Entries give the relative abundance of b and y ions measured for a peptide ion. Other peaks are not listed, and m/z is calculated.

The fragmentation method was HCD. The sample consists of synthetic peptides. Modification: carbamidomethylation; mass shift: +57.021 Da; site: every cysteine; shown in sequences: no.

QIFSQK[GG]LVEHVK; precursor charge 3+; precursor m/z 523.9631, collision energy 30
147.113	27	y1
242.150	14	b2
246.181	17	y2
306.179	6	y5^2
362.721	4	y6^2
383.240	27	y3
389.218	2	b3
476.250	5	b4
480.269	16	b7^2
483.790	29	y7^2
512.283	74	y4
547.819	11	y8^2
591.336	67	y9^2
594.325	2	b9^2
611.351	100	y5
664.870	93	y10^2
712.388	3	b11^2
721.412	8	y11^2
724.435	68	y6
966.573	16	y7
1094.632	2	y8
1181.664	1	y9

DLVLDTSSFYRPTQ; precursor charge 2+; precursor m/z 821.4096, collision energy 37
147.076	7	y1
229.118	100	b2
248.124	6	y2
328.187	35	b3
345.177	20	y3
441.271	2	b4
501.278	12	y4
664.341	13	y5
811.410	12	y6
898.442	17	y7
985.474	20	y8
1086.521	28	y9
1201.548	29	y10
1297.642	4	b11
1314.632	20	y11
1413.701	2	y12

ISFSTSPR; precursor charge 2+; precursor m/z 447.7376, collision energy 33
175.119	11	y1
201.123	19	b2
272.172	8	y2
359.204	9	y3
460.251	28	y4
547.283	68	y5
694.352	80	y6
781.384	100	y7

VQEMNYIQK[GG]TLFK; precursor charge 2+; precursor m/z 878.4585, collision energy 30
147.113	16	y1
228.134	85	b2
294.181	29	y2
357.177	72	b3
407.265	11	y3
488.217	7	b4
508.313	33	y4
602.260	5	b5
700.374	6	y10^2
750.451	33	y5
764.895	6	y11^2
765.324	16	b6
828.924	4	y12^2
878.509	100	y6
991.594	61	y7
1154.657	45	y8
1268.700	47	y9
1399.740	35	y10
1528.783	45	y11

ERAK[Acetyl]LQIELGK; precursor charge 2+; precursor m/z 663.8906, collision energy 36
147.113	27	y1
204.134	77	y2
286.151	4	b2
317.218	44	y3
320.692	7	b5^2
357.188	3	b3
384.722	27	b6^2
441.264	9	b7^2
446.261	12	y4
505.785	3	b8^2
527.294	16	b4
559.345	5	y5
599.369	6	y10^2
640.378	26	b5
687.404	2	y6
768.436	68	b6
800.488	3	y7
881.520	32	b7
1010.563	100	b8
1041.630	2	y9
1123.647	17	b9
1180.668	16	b10

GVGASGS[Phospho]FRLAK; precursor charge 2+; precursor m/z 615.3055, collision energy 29
147.113	47	y1
157.097	53	b2
214.119	100	b3
218.150	23	y2
285.156	35	b4
331.234	11	y3
372.188	11	b5
473.231	13	y8^2
487.335	10	y4
508.750	11	y9^2
537.261	85	y10^2
634.404	30	y5
801.402	17	y6
858.423	20	y7
945.455	58	y8
1016.492	10	y9
1073.514	59	y10